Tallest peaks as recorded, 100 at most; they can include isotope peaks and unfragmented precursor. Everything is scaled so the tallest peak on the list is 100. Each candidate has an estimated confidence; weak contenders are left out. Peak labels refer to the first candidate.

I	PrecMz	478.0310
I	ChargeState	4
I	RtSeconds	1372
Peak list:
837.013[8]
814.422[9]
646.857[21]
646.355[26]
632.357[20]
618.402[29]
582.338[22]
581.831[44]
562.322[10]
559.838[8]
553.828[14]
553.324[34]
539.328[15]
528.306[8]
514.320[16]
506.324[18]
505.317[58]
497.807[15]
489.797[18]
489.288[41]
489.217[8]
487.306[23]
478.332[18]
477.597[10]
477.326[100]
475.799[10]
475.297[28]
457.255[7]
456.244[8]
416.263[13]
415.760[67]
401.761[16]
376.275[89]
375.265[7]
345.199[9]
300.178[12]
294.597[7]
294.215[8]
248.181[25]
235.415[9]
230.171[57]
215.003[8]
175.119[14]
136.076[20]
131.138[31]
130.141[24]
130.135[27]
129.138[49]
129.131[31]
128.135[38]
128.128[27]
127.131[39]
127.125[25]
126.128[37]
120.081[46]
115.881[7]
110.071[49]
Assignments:
* 376.275 = y1
* 505.317 = y2
* 618.402 = y3
* 294.215 = b1^2+
* 415.760 = b3^2+
* 553.324 = b5^2+
* 581.831 = b6^2+
* 646.355 = b7^2+
* 487.306 = y2-H2O
* 120.081 = immonium F
* 230.171 = cleaved tag
* 126.128 = tag reporter
* 127.125 = tag reporter
* 127.131 = tag reporter
* 128.128 = tag reporter
* 128.135 = tag reporter
* 129.131 = tag reporter
* 129.138 = tag reporter
* 130.135 = tag reporter
* 130.141 = tag reporter
* 131.138 = tag reporter
* 416.263 = b3^2+ isotope
* 506.324 = y2 isotope
* 553.828 = b5^2+ isotope
* 582.338 = b6^2+ isotope
* 646.857 = b7^2+ isotope
Best hit: (+229.16)-K(+229.16)NEFQGELEK(+229.16)
Match confidence: confident, 99%
Formula: C77[13C]12H144N17[15N]3O25
Monoisotopic mass: 1908.0925 Da
Source protein: Golgi membrane protein 1 (GOLM1, Q8NBJ4)
Residues: 67-76
Protein's organism: Homo sapiens
Neutral mass: 1908.095 Da

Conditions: The sample was obtained from Homo sapiens. Sample details: material: vitreous humor. Protein cleavage by trypsin. Which instrument and fragmentation? Orbitrap Exploris 480 and HCD.